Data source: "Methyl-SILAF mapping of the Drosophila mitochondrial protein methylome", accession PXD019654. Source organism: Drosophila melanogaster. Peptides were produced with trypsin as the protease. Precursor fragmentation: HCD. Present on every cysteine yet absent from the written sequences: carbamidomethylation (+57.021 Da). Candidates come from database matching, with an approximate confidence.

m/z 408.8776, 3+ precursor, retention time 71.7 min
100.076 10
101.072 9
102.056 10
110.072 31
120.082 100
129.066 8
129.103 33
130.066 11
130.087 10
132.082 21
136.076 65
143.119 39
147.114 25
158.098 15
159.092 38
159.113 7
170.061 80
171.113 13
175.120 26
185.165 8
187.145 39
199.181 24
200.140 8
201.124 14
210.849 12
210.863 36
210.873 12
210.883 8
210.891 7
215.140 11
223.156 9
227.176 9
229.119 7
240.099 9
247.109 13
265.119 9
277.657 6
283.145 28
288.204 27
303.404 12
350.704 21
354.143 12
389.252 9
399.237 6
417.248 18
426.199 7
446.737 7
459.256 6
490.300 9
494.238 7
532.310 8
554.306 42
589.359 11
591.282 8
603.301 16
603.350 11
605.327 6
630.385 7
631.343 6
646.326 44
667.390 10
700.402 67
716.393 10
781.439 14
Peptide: WEQNIHELR
Confidence in the match: very strong, 99%
Precursor mass error: +5.1 ppm; Bonds covered: 6 of 8; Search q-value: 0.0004; Order not fixed by the main ion series: W1-Q3
Ions assigned: 175.120 = y1; 288.204 = y2; 417.248 = y3; 554.306 = y4; 277.657 = y4^2; 667.390 = y5; 781.439 = y6; 399.237 = y3-H2O; 446.737 = y7-NH3^2; 101.072 = immonium Q; 102.056 = immonium E; 110.072 = immonium H; 159.092 = immonium W